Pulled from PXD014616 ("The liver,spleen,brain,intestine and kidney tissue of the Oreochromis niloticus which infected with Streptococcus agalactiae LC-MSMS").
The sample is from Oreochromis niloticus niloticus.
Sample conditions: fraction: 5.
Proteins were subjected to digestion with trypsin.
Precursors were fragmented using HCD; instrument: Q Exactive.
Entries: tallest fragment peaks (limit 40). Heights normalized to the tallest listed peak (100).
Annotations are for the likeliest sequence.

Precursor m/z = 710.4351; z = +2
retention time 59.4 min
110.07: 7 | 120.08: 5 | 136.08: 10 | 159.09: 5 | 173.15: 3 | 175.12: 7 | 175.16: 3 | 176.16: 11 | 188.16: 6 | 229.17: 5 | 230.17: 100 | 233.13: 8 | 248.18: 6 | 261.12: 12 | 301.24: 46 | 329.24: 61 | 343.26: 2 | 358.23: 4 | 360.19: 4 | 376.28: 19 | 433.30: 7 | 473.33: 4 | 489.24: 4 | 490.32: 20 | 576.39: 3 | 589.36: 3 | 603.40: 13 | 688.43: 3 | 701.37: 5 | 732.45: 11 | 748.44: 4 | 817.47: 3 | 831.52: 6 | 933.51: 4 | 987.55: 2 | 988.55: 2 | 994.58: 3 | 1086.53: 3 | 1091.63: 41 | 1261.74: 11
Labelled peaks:
m/z 376.28: y1 +K(+229.16)
m/z 433.30: y2 +G
m/z 490.32: y3 +G
m/z 603.40: y4 +L
m/z 732.45: y5 +E
m/z 831.52: y6 +V
m/z 994.58: y7 +Y
m/z 1091.63: y8 +P
m/z 329.24: b1 +(+229.16)-V
m/z 589.36: b3 +PY
m/z 688.43: b4 +V
m/z 817.47: b5 +E
m/z 301.24: a1
m/z 233.13: int. PY-CO
m/z 261.12: int. PY
m/z 360.19: int. PYV
m/z 489.24: int. PYVE
m/z 136.08: immonium Y
m/z 230.17: tag ion
Match: (+229.16)-VPYVELGGK(+229.16), 99%
Formula: C61[13C]8H112N12[15N]2O17 | Matched intensity: 79% | Bonds covered: 8 of 8 | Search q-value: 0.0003 | Protein: Synaptotagmin (SYT1, I3ITR5) | Location: 215-223 | Organism: Oreochromis niloticus | Observed mass: 1418.856 Da | Stretches of unproven order: none